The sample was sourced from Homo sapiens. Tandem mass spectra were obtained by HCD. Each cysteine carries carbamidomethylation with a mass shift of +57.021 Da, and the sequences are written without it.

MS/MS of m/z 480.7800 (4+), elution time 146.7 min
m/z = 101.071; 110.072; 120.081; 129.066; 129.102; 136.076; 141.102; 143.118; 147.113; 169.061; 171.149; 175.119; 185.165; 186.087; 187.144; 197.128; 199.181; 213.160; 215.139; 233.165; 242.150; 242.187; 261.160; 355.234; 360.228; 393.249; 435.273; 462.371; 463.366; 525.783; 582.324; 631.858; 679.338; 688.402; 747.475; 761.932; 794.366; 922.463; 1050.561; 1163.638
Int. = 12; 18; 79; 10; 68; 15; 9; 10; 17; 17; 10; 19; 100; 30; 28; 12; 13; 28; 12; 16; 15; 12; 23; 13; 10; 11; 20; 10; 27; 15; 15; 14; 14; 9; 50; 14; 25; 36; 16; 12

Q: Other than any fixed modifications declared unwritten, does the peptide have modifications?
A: None to report.

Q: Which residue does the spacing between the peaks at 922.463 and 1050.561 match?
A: Peak-to-peak difference 128.098; matches lysine (K), residue mass 128.095.

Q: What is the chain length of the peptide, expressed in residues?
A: A total of 16 residues.

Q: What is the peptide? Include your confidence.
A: VLGQFLVLKKDEDLFR
P(correct): 0.99
Other candidates: nothing close

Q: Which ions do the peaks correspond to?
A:
- 101.071: immonium Q
- 120.081: immonium F
- 175.119: y1+
- 185.165: a2+
- 186.087: internal GQ
- 213.160: b2+
- 233.165: internal FL-CO
- 242.187: a3+
- 261.160: internal FL
- 360.228: internal FLV
- 435.273: y3+
- 525.783: y8++
- 582.324: y9++
- 631.858: y10++
- 679.338: y5+
- 688.402: y11++
- 761.932: y12++
- 794.366: y6+
- 922.463: y7+
- 1050.561: y8+
- 1163.638: y9+

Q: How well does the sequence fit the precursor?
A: The calculated m/z comes out at 480.7793, for an error of +1.5 ppm.

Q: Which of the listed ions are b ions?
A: b2.

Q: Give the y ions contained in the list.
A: y1, y3, y5, y6, y7, y8, y9, y10, y11 and y12.